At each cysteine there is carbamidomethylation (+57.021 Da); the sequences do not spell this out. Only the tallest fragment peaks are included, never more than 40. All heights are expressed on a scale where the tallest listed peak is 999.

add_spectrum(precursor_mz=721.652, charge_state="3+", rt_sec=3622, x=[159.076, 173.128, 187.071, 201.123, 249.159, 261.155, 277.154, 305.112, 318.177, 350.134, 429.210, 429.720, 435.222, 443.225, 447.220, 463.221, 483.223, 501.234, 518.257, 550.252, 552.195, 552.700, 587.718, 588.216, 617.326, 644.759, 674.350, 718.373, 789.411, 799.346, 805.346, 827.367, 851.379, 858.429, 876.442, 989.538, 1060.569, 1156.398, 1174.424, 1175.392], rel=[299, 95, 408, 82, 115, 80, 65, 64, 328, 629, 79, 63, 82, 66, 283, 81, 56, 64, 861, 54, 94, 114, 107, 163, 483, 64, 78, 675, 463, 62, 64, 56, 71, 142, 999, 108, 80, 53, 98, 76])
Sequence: GEYLSGSQLDALSATVAEGNK, carrying an iron(III) ion in place of three protons (+52.911 Da) at an undetermined site, 90%
Taxon: Synechocystis sp.
Ions assigned:
m/z 159.076: a2
m/z 173.128: internal LS-28
m/z 187.071: b2
m/z 201.123: internal LS
m/z 249.159: internal YL-28
m/z 261.155: y2
m/z 277.154: internal YL
m/z 318.177: y3
m/z 350.134: b3
m/z 429.210: y4-18
m/z 429.720: y9-18(2+)
m/z 435.222: a4
m/z 447.220: y4
m/z 463.221: b4
m/z 501.234: y5-17
m/z 518.257: y5
m/z 550.252: b5
m/z 617.326: y6
m/z 718.373: y7
m/z 789.411: y8
m/z 858.429: y9-18
m/z 876.442: y9
m/z 1060.569: y11
m/z 1174.424: b11

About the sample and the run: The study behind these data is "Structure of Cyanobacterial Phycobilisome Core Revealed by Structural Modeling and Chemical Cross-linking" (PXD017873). Sample origin: Synechocystis sp. PCC 6803 substr. GT-S. The study aims to model the structure of the cyanobacterial phycobilisome core and its coupling to the photosystems. Isolated phycobilisome core preparations were cross-linked with an isotope-coded cross-linker, and the cross-links were identified by mass spectrometry. The cross-link restraints were combined with homology modeling. Protease for the digest: trypsin. Run on Q Exactive HF.